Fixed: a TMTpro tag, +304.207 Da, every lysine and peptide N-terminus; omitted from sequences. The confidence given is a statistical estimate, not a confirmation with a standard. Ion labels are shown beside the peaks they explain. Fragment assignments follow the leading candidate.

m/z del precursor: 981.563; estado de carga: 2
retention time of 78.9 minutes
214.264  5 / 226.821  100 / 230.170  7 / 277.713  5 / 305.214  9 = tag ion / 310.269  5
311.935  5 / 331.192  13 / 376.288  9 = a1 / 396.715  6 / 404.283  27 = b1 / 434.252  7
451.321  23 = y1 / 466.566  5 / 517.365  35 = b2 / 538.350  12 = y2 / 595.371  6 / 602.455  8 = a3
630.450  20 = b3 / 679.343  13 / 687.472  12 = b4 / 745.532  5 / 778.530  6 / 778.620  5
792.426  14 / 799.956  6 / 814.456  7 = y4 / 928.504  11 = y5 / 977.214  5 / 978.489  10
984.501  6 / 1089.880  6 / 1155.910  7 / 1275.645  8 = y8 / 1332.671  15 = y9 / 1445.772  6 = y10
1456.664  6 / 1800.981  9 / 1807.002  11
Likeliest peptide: VLLGPSYNFESK, 0.99
Modified residues: only the fixed ones; Chemical formula: C79[13C]14H146N16[15N]4O25; Calculated mass: 1961.1119 Da; Intensity explained: 42%; Backbone bonds with an ion: 8 of 11; From protein: Uncharacterized protein (Bd2363, Q6MKM5); Location: 296-307; Taxon: Bdellovibrio bacteriovorus

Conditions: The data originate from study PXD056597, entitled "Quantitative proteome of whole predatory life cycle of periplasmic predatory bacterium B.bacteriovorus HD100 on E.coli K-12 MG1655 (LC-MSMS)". Taxon: Bdellovibrio bacteriovorus HD100. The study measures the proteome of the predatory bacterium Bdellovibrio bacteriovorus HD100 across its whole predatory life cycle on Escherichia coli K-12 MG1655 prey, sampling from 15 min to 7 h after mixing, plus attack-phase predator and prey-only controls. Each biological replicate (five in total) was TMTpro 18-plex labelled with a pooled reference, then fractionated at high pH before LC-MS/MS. Sample conditions: strain: HD100 and K-12 MG1655; material: cell pellet; genotype: wild type; medium: Ca/HEPES buffer. Digestion of the proteins employed trypsin. Note that the instrument was Orbitrap Fusion Lumos.